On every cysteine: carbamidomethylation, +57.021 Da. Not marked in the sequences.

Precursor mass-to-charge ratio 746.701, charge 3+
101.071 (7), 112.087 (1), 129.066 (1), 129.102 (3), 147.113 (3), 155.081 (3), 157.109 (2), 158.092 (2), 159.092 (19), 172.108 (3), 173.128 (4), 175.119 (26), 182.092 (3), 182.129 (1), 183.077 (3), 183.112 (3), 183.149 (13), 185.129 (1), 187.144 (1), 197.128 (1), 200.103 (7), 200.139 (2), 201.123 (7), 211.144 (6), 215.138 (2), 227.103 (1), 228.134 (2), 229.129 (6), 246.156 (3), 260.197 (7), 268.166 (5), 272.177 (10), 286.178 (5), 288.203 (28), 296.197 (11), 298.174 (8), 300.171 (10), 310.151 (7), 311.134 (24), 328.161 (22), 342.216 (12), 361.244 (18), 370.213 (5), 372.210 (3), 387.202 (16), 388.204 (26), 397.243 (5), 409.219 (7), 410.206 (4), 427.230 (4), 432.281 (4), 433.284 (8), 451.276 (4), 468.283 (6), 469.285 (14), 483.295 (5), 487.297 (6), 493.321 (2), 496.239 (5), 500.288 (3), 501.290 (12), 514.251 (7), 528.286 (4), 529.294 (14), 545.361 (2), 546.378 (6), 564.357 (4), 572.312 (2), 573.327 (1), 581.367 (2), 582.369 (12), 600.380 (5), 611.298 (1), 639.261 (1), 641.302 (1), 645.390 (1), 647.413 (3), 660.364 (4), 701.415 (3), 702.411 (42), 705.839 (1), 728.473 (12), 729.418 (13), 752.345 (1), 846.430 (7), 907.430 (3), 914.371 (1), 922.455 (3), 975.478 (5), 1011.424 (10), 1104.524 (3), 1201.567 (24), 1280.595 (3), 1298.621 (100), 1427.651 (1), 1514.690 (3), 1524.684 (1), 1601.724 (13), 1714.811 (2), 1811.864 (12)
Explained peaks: 175.119 is y1, 288.203 is y2, 660.364 is y5, 846.430 is y7, 975.478 is y8, 1104.524 is y9, 1201.567 is y10, 1298.621 is y11, 1427.651 is y12, 1514.690 is y13, 1601.724 is y14, 1714.811 is y15, 1811.864 is y16, 200.103 is b2, 328.161 is b3, 427.230 is b4, 157.109 is y1-H2O, 158.092 is y1-NH3, 641.302 is y11-NH3++, 182.092 is b2-H2O, 183.077 is b2-NH3, 310.151 is b3-H2O, 311.134 is b3-NH3, 409.219 is b4-H2O, 410.206 is b4-NH3, 922.455 is b9-H2O, 101.071 is a1, 172.108 is a2, 173.128 is internal IS-CO, 183.112 is internal IS-H2O, 183.149 is internal PI-CO, 197.128 is internal VP, 200.139 is internal QV-CO, 201.123 is internal IS, 211.144 is internal PI, 227.103 is internal EP, 228.134 is internal QV, 298.174 is internal PIS, 397.243 is internal VPIS, 514.251 is internal PISSE, 611.298 is internal PISSEP, 639.261 is internal PPEEGE, 112.087 is imm. R-NH3
Candidate: QAQVPISSEPPEEGEKEDLR
Reliability: 99%
Modifications: none; Formula: C94H152N26O37; Matched intensity: 50%; Backbone bonds with an ion: 15 of 19; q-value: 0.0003; Observed mass: 2237.081 Da

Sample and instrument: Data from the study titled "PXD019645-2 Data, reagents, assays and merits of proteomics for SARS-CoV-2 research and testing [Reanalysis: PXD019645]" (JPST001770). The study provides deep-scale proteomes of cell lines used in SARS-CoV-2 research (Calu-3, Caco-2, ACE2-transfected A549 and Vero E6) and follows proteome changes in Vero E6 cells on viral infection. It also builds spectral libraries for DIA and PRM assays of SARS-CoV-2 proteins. Proteins were digested with trypsin. The experiment used Orbitrap Fusion Lumos as its mass spectrometer.